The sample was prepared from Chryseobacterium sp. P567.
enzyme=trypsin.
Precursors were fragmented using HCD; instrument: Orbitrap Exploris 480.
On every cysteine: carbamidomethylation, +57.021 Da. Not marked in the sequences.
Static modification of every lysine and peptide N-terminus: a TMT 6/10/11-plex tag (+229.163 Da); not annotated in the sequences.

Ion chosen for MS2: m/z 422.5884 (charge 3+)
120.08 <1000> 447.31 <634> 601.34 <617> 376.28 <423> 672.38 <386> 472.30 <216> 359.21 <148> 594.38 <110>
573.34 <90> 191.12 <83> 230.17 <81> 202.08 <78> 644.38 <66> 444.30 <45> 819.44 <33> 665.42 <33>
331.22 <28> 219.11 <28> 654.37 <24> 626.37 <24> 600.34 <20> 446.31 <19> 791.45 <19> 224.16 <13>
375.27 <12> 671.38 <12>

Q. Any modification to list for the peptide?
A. No, none.

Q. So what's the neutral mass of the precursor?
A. Take the m/z, subtract 1.00728, multiply what remains by 3, and you get 1264.743 Da.

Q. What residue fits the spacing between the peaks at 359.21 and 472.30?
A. Observed difference: 113.09. Matching residue: leucine or isoleucine (L/I). Residue mass: 113.08.

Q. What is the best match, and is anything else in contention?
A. {"ELEAFAK": "99%"}

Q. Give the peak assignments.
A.
376.28 → y1 +K
447.31 → y2 +A
224.16 → y2++
594.38 → y3 +F
665.42 → y4 +A
359.21 → b1 +E
472.30 → b2 +L
601.34 → b3 +E
672.38 → b4 +A
819.44 → b5 +F
654.37 → b4-H2O
331.22 → a1
444.30 → a2
573.34 → a3
644.38 → a4
791.45 → a5
191.12 → int. AF-CO
219.11 → int. AF
120.08 → imm. F
230.17 → cleaved tag

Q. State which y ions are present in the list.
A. y1, y2, y3 and y4.

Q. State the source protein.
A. ATP synthase subunit alpha (atpA, A0A5R9PUY3, Chryseobacterium indologenes), residues 416 to 422 (shared; other genes: 1).